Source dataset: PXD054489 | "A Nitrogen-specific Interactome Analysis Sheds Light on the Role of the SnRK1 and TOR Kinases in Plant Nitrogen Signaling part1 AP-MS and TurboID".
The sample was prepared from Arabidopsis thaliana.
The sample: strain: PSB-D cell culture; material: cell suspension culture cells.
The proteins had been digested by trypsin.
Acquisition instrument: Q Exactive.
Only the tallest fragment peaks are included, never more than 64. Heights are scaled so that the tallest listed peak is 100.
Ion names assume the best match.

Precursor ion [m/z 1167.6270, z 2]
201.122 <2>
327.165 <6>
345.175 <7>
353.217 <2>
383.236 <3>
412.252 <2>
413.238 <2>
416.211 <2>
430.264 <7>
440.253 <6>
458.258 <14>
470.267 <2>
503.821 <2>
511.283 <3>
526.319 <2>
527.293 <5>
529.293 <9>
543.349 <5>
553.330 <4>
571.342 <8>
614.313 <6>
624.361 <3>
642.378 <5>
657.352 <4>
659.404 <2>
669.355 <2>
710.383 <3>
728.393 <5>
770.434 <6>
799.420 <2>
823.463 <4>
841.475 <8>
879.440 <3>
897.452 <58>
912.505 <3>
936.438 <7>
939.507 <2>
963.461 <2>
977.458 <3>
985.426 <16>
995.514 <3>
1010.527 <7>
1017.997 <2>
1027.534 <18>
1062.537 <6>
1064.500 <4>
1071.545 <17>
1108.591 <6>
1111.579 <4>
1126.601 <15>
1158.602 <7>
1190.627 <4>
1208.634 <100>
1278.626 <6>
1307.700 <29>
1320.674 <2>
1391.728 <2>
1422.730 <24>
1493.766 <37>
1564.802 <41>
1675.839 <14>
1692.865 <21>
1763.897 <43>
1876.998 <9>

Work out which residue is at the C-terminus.
Lysine, i.e. K.

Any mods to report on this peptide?
No reportable modification.

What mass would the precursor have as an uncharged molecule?
2333.239 Da; that is (m/z − 1.00728) times 2.

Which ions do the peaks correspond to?
383.236 (y3), 470.267 (y4), 527.293 (y5), 897.452 (y8), 1010.527 (y9), 1111.579 (y10), 1208.634 (y11), 1307.700 (y12), 1422.730 (y13), 1493.766 (y14), 1564.802 (y15), 1692.865 (y16), 1763.897 (y17), 1876.998 (y18), 345.175 (b4), 458.258 (b5), 571.342 (b6), 642.378 (b7), 770.434 (b8), 841.475 (b9), 912.505 (b10), 1027.534 (b11), 1126.601 (b12), 879.440 (y8-H2O), 1190.627 (y11-H2O), 1675.839 (y16-NH3), 327.165 (b4-H2O), 440.253 (b5-H2O), 553.330 (b6-H2O), 624.361 (b7-H2O), 823.463 (b9-H2O), 1108.591 (b12-H2O), 430.264 (a5), 543.349 (a6), 1158.602 (p-H2O++), 201.122 (internal SL)

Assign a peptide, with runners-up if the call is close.
IGSSLIAQAADVPTLPWSGSHVK (99%)

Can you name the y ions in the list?
y3, y4, y5, y8, y9, y10, y11, y12, y13, y14, y15, y16, y17 and y18.

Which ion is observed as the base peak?
That peak, m/z 1208.634, is y11: the last 11 residues (PTLPWSGSHVK), charge 1+.

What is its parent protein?
Acetyl-CoA carboxylase 1 (ACC1, Q38970), residues 163 to 185; number of other genes with the same peptide: 8.